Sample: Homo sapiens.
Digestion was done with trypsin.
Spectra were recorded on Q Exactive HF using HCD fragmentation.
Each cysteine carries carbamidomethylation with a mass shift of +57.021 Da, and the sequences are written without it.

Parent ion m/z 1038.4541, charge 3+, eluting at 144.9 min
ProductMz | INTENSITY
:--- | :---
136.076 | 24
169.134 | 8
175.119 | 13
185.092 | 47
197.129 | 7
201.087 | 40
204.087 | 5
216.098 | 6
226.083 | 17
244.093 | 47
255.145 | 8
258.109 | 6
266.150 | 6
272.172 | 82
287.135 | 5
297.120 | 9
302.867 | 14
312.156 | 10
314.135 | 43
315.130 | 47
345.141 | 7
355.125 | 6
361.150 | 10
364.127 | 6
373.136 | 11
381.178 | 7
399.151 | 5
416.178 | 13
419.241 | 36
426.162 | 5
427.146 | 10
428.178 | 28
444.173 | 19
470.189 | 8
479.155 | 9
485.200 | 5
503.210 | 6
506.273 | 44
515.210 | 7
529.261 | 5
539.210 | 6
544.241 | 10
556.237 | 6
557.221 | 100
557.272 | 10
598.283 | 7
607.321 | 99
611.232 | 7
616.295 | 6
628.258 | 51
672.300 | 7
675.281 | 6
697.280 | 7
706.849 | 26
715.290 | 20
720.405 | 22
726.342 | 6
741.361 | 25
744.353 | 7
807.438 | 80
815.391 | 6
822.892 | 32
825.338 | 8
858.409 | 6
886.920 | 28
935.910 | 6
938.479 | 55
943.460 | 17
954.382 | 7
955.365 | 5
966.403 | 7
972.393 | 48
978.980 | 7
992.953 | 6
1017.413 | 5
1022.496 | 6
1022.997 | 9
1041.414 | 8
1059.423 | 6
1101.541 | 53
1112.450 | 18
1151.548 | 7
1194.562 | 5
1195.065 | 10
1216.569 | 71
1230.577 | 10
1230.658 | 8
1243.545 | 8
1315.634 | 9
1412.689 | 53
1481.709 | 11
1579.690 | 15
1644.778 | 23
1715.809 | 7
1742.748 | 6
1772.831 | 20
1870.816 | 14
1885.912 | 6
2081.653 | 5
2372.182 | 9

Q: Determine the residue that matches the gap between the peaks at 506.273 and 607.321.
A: Between the peaks lies a gap of 101.048, matching threonine (T), for which the residue mass is 101.048.

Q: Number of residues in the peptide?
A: Residue count: 28.

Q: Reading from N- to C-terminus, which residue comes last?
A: Arginine (R)

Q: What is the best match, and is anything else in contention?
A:
* (ac)-AAENEASQESALGAYS(ph)PVDYMSITSFPR [0.99]

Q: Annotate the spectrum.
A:
136.076	immonium Y
169.134	int PV-CO
175.119	y1
185.092	b2
197.129	int PV
201.087	int AE
216.098	int SQ
226.083	int EN-H2O
244.093	int EN
255.145	y2-NH3
258.109	int QE
272.172	y2
287.135	int ASQ
297.120	int AEN-H2O
312.156	int PVD
314.135	b3
315.130	int AEN
345.141	int SQE
355.125	int ENE-H2O
364.127	int S(ph)PV
373.136	int ENE
416.178	int EASQ
419.241	y3
428.178	b4
444.173	int AENE
479.155	int S(ph)PVD
506.273	y4
539.210	b5-H2O
557.221	b5
607.321	y5
611.232	b6-NH3
628.258	b6
697.280	b7-H2O
706.849	y12^2+
715.290	b7
720.405	y6
741.361	y13-H3PO4^2+
807.438	y7
822.892	y14-H3PO4^2+
825.338	b8-H2O
858.409	y15-H3PO4^2+
886.920	y16-H3PO4^2+
935.910	y16^2+
938.479	y8
943.460	y17-H3PO4^2+
954.382	b9-H2O
955.365	b9-NH3
972.393	b9
978.980	y18-H3PO4^2+
1022.496	y19-H3PO4^2+
1022.997	y19-H3PO4^2+ iso1
1041.414	b10-H2O
1059.423	b10
1101.541	y9
1112.450	b11-H2O
1194.562	y22-H3PO4^2+
1195.065	y22-H3PO4^2+ iso1
1216.569	y10
1243.545	b12
1315.634	y11
1412.689	y12
1481.709	y13-H3PO4
1579.690	y13
1644.778	y14-H3PO4
1715.809	y15-H3PO4
1742.748	y14
1772.831	y16-H3PO4
1870.816	y16
1885.912	y17-H3PO4

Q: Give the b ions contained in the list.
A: b2, b3, b4, b5, b6, b7, b9, b10 and b12.

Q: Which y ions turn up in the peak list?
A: y1, y2, y3, y4, y5, y6, y7, y8, y9, y10, y11, y12, y13, y14 and y16.

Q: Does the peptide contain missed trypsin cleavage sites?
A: Zero.